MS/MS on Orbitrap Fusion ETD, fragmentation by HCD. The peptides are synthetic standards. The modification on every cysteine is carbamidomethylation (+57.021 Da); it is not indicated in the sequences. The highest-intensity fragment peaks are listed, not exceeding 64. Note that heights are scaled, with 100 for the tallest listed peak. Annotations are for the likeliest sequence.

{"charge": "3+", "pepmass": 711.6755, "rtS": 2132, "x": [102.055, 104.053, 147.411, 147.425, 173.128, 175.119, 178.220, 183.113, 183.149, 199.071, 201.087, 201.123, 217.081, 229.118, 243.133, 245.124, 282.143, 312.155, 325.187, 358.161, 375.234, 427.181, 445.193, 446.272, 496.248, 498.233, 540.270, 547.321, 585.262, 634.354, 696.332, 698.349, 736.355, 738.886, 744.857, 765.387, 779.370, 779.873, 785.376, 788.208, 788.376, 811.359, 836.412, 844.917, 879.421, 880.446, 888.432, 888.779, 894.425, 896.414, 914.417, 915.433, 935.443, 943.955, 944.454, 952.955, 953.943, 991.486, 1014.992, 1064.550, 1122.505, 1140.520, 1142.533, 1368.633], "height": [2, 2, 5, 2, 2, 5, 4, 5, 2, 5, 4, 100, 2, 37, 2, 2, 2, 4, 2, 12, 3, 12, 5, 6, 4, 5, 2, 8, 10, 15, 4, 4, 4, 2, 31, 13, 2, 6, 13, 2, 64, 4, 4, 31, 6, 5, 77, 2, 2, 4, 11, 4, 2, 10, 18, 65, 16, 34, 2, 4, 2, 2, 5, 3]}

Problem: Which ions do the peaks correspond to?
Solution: 175.119 -> y1 | 375.234 -> y3 | 446.272 -> y4 | 547.321 -> y5 | 634.354 -> y6 | 765.387 -> y7 | 991.486 -> y9 | 496.248 -> y9^2+ | 696.332 -> y12^2+ | 744.857 -> y13^2+ | 788.376 -> y14^2+ | 844.917 -> y15^2+ | 888.432 -> y16^2+ | 952.955 -> y17^2+ | 229.118 -> b2 | 358.161 -> b3 | 445.193 -> b4 | 1142.533 -> b10 | 1368.633 -> b12 | 245.124 -> y2-17 | 779.370 -> y14-18^2+ | 836.412 -> y15-17^2+ | 879.421 -> y16-18^2+ | 943.955 -> y17-18^2+ | 427.181 -> b4-18 | 540.270 -> b5-18 | 880.446 -> b8-18 | 201.123 -> a2 | 199.071 -> internal ES-18 | 217.081 -> internal ES | 243.133 -> internal LE | 498.233 -> internal PRED | 102.055 -> Imm-E | 104.053 -> Imm-M | 944.454 -> y17-18^2+ 13C

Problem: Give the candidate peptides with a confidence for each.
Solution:
  DLESLSPREDPEMSTALSR: confident

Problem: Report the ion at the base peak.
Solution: m/z 201.123 is due to a2, that is, the first 2 residues (DL), charge 1+, minus CO.

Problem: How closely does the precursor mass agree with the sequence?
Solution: Using the theoretical m/z of 711.6758, one obtains an error of -0.4 ppm.

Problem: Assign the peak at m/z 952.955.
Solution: That peak, m/z 952.955, is y17^2+: the last 17 residues (ESLSPREDPEMSTALSR), charge 2+.